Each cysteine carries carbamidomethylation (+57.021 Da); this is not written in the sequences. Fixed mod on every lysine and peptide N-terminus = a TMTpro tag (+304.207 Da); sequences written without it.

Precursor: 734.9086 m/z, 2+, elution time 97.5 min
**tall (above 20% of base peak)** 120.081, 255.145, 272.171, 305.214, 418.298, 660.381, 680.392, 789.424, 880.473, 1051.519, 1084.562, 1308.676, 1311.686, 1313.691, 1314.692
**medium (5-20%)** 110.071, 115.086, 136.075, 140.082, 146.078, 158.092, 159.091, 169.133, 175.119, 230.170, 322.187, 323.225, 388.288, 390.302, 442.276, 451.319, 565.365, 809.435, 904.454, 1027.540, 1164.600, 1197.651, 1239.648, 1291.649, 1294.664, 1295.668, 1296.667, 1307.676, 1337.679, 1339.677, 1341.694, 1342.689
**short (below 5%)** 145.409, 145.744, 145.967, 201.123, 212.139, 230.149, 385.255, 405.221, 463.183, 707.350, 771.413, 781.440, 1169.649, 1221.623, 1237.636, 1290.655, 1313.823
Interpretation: LFDQ(deam)AFGLPR
Probability correct: 99%
Modified residues: deamidation on Q4
Molecular formula: C63[13C]7H106N14[15N]2O18
Matched intensity: 43%
Cleavages seen: 9 of 9
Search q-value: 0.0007
Protein match: Heat shock protein beta-1 (HSPB1, P04792)
Position in protein: 28-37
Stretches of unproven order: none
Fragment assignments:
175.119,y1
272.171,y2
385.255,y3
442.276,y4
660.381,y6
789.424,y7
904.454,y8
1051.519,y9
418.298,b1
565.365,b2
680.392,b3
809.435,b4
880.473,b5
1027.540,b6
1084.562,b7
1197.651,b8
158.092,y1-17
255.145,y2-17
390.302,a1
781.440,a4
1169.649,a8
463.183,internal FDQ(deam)A
120.081,imm(F)
305.214,whole tag

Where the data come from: The biological material was derived from Homo sapiens. Digestion: trypsin. Fragmentation was carried out by HCD, with Orbitrap Exploris 480 as the instrument.